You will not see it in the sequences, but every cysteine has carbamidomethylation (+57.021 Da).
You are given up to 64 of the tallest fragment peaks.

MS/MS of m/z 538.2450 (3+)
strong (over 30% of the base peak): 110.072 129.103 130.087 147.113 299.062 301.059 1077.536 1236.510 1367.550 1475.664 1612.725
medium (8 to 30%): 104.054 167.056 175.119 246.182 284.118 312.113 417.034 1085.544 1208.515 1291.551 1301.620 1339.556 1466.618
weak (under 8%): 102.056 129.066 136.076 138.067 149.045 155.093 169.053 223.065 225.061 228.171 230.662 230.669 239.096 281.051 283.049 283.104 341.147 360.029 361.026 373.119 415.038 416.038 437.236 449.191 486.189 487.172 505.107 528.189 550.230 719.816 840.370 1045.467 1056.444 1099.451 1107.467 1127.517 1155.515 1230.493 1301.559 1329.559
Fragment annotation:
147.113,y1
246.182,y2
437.236,y7^2
1085.544,y9
1475.664,y12
528.189,b4
1107.467,b9
1236.510,b10
1367.550,b11
1466.618,b12
129.103,y1-H2O
130.087,y1-NH3
228.171,y2-H2O
1208.515,a10
1339.556,a11
1612.725,p
341.147,int. PNE
102.056,E immonium
104.054,M immonium
110.072,H immonium
Rank 1: HCTEPDRPNEMVK
Assignment confidence: 0.99
Mass error: -0.1 ppm
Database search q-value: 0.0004
Protein: RNA-directed DNA polymerase (Q61709)

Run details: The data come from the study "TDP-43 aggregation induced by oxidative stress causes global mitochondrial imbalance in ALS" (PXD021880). In terms of species, the sample is from Mus musculus. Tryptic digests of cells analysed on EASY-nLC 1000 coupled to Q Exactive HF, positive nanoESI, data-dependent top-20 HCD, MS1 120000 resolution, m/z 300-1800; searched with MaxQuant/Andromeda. Protein digestion was performed with trypsin. The measurements were made on Q Exactive HF. Peaks come from MaxQuant's processed lists, in which most multiply charged fragments are given as 1+.